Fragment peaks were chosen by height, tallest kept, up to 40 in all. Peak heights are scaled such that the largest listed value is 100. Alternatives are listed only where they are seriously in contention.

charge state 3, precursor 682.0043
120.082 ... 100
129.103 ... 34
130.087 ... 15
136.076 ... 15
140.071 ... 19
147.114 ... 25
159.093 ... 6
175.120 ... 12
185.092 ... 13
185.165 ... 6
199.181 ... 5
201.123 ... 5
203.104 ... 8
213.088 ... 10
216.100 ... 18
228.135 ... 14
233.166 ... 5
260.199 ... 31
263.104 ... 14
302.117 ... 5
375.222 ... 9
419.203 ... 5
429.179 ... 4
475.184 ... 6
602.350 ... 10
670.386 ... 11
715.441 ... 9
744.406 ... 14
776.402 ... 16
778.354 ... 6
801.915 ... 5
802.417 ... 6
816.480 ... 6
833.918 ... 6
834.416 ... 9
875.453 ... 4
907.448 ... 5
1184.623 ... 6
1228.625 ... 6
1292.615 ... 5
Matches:
- ETFDFRPGM[+15.9949]MTINLDLK (prob. 50%)
- ETFDFRPGMM[+15.9949]TINLDLK (prob. 45%)
Too few site-determining ions to place the modification firmly.
Neutral mass: 2042.991 Da
Fragment assignments for the first candidate: [(120.08, "Imm-F"), (129.10, "y1-H2O"), (130.09, "y1-NH3"), (147.11, "y1"), (203.10, "a2"), (213.09, "b2-H2O"), (228.14, "int(IN)"), (260.20, "y2"), (263.10, "int(FD)"), (302.12, "int(PGM[+15.9949])"), (375.22, "y3"), (419.20, "int(DFR)"), (475.18, "b4-H2O"), (602.35, "y5"), (715.44, "y6"), (744.41, "y13-CH4SO++"), (776.40, "y13++"), (778.35, "b6-H2O"), (801.92, "y14-CH4SO++"), (802.42, "y14-CH4SO++ M+1"), (816.48, "y7"), (833.92, "y14++"), (834.42, "y14++ M+1"), (875.45, "y15-CH4SO++"), (907.45, "y15++")]

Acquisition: Organism of origin: Arabidopsis thaliana. Sample conditions: strain: Col-0; genotype: wild type; material: seedlings (cotyledons); treatment: lincomycin; time: 6 days after sowing; extract: soluble protein fraction. The digesting enzyme was trypsin. Which instrument? Q Exactive.